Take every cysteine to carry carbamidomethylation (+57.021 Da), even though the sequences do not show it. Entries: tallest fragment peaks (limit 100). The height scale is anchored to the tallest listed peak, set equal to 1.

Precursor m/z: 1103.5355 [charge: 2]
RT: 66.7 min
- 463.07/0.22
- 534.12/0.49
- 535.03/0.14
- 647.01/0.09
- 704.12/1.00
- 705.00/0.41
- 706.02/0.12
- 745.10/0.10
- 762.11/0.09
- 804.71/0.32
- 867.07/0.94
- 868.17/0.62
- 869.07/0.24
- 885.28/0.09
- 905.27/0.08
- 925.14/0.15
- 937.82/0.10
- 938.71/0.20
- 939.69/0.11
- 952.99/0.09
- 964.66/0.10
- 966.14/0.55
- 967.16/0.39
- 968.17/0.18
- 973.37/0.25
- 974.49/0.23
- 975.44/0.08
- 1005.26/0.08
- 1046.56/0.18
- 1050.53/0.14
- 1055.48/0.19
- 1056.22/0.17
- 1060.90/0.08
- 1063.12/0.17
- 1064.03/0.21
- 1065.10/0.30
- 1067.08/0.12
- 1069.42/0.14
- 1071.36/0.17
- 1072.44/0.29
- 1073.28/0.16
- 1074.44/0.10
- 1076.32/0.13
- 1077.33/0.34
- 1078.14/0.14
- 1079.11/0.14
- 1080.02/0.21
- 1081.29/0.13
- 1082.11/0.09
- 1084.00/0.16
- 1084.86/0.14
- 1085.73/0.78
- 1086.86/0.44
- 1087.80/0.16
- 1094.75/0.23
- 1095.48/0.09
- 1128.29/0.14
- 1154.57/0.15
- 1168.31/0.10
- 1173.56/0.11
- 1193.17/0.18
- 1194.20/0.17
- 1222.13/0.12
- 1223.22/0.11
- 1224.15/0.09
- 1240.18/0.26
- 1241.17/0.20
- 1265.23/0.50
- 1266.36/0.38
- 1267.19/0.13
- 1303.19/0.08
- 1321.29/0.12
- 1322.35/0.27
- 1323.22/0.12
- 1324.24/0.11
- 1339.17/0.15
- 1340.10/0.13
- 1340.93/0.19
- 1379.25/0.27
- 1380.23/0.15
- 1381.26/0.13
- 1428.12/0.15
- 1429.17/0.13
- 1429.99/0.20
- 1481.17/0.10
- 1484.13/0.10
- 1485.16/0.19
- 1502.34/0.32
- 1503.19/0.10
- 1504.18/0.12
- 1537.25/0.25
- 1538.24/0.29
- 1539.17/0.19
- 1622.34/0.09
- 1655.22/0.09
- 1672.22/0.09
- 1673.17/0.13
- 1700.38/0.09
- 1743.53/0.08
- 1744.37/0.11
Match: FIASSYGTGENIVYGLAQCR (firm)
Chemical formula: C97H148N26O31S
Monoisotopic mass: 2205.0525 Da
Share of listed intensity explained: 43%
Cleavages seen: 14 of 19
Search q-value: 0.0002
Stretches of unproven order: F1-I2, G7-T8, Q18-R20
Annotated peaks: 463.07 y3 | 534.12 y4 | 647.01 y5 | 704.12 y6 | 867.07 y7 | 966.14 y8 | 1079.11 y9 | 1193.17 y10 | 1322.35 y11 | 1379.25 y12 | 1537.25 y14 | 1700.38 y15 | 937.82 y17++ | 973.37 y18++ | 1240.18 b12 | 1339.17 b13 | 1502.34 b14 | 1743.53 b17 | 1321.29 b13-H2O | 535.03 y4 isotope | 705.00 y6 isotope | 868.17 y7 isotope | 967.16 y8 isotope | 1194.20 y10 isotope | 1241.17 b12 isotope | 1323.22 y11 isotope | 1340.10 b13 isotope | 1380.23 y12 isotope | 1503.19 b14 isotope | 1538.24 y14 isotope | 1744.37 b17 isotope

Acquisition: The peptides result from digestion with trypsin. Fragmentation was carried out by CID. Low-resolution MS/MS; allow 0.5 m/z on fragment masses.